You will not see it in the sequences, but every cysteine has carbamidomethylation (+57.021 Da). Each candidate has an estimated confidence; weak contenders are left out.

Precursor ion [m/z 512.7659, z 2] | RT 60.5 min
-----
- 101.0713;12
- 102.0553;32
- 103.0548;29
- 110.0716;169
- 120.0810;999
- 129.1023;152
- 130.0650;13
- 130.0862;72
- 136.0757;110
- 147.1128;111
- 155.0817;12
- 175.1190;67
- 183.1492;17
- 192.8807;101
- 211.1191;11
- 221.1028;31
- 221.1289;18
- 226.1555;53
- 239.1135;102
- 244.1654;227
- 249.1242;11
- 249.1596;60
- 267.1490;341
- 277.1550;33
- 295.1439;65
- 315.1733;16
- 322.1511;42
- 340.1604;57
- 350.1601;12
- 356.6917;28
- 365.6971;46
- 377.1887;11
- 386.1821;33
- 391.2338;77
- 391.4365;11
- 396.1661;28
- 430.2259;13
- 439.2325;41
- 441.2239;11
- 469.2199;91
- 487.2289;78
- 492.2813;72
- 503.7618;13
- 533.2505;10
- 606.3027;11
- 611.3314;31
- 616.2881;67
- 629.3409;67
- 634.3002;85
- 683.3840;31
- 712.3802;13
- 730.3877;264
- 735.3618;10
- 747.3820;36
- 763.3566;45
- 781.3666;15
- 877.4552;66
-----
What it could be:
  FFTHTFPK	0.99
Monoisotopic mass: 1023.5178 Da
Bond coverage: 7 of 7
Residues whose order the peaks leave open: none
Fragment assignments: imm(F) = 120.08, a2+ = 267.15, y6+ = 730.39, y2+ = 244.17, imm(H) = 110.07, y1-H2O+ = 129.10, y1+ = 147.11, int(TH) = 239.11, b5+ = 634.30, int(FTHT) = 487.23, y3+ = 391.23, y4+ = 492.28, y1-NH3+ = 130.09, b5-H2O+ = 616.29, y5+ = 629.34, y7+ = 877.46, b2+ = 295.14, int(THT) = 340.16, y2-H2O+ = 226.16, y6++ = 365.70, b6-H2O+ = 763.36, int(THT-H2O) = 322.15, y7++ = 439.23, int(FTH) = 386.18, y5-H2O+ = 611.33, int(TH-H2O) = 221.10, y6-H2O++ = 356.69, int(FT-CO) = 221.13, y5++ = 315.17, b6+ = 781.37, y7-H2O++ = 430.23, precursor-H2O++ = 503.76, y6-H2O+ = 712.38, a5+ = 606.30, int(FT) = 249.12, int(TH-CO) = 211.12, b4+ = 533.25

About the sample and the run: Sampled organism(s): Homo sapiens. Sample details: extract: depleted plasma, basic reversed-phase peptide fraction; fraction: 1. Note that fragmentation was by HCD.